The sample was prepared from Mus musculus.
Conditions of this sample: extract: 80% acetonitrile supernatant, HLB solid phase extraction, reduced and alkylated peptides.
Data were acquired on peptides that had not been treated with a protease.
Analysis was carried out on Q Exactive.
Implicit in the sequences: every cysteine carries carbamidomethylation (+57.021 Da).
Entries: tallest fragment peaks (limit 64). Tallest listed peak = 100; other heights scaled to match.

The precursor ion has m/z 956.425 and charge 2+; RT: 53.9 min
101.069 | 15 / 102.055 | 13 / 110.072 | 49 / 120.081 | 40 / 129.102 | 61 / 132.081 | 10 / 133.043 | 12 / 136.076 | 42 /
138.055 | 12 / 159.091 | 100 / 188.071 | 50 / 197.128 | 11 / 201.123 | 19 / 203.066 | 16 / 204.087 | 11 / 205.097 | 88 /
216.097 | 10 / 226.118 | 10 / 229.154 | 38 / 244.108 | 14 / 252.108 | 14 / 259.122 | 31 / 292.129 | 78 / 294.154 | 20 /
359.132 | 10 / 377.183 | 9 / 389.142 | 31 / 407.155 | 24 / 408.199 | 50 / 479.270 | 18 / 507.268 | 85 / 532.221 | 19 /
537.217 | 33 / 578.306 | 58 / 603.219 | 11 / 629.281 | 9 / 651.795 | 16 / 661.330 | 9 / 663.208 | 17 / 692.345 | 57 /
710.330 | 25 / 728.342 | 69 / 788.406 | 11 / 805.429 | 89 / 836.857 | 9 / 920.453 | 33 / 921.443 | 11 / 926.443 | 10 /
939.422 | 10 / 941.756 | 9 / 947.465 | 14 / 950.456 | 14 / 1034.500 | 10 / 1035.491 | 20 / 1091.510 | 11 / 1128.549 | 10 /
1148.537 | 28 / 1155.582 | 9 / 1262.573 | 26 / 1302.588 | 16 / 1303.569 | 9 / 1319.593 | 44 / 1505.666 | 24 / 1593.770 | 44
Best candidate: GVHNVANIDNNNGWDSW [confident, 99%]
Molecular formula: C82H114N26O28
Calculated mass: 1910.8296 Da
Backbone bonds with an ion: 14 of 16
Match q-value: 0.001
Organism: Mus musculus
Interpreted peaks: 110.072 -> Imm-H | 129.102 -> a2 | 159.091 -> Imm-W | 203.066 -> int. DS | 205.097 -> y1 | 244.108 -> int. GW | 252.108 -> int. HN | 292.129 -> y2 | 294.154 -> b3 | 359.132 -> int. GWD | 389.142 -> y3-H2O | 407.155 -> y3 | 408.199 -> b4 | 479.270 -> a5 | 507.268 -> b5 | 578.306 -> b6 | 651.795 -> b13-NH3(2+) | 692.345 -> b7 | 788.406 -> b8-NH3 | 805.429 -> b8 | 920.453 -> b9 | 1034.500 -> b10 | 1148.537 -> b11 | 1262.573 -> b12 | 1302.588 -> b13-NH3 | 1319.593 -> b13 | 1505.666 -> b14